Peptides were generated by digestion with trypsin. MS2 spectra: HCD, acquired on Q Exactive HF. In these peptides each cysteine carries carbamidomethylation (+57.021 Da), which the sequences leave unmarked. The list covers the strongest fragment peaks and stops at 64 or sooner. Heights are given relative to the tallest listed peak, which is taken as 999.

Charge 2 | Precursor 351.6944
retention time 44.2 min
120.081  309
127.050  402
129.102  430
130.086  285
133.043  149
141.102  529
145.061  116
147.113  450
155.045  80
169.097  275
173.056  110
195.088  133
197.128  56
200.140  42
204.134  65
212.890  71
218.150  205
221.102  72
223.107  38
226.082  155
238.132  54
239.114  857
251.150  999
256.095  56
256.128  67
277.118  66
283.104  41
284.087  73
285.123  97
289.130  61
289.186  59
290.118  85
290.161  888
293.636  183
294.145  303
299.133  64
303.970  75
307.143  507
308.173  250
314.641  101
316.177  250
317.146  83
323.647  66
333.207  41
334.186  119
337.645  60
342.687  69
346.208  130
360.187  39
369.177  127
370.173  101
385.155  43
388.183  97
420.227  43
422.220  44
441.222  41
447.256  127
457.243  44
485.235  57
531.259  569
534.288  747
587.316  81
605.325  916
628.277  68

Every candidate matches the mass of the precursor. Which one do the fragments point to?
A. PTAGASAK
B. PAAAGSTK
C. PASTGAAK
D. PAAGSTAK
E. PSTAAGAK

Best fit: C

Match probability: 99%
Fragment assignments: 129.102 = y1-H2O+, 130.086 = y1-NH3+, 141.102 = a2+, 147.113 = y1+, 169.097 = b2+, 200.140 = y2-H2O+, 218.150 = y2+, 256.128 = b3+, 289.186 = y3+, 317.146 = int ASTG, 342.687 = parent-H2O++, 346.208 = y4+, 447.256 = y5+, 457.243 = a6+, 485.235 = b6+, 534.288 = y6+, 587.316 = y7-H2O+, 605.325 = y7+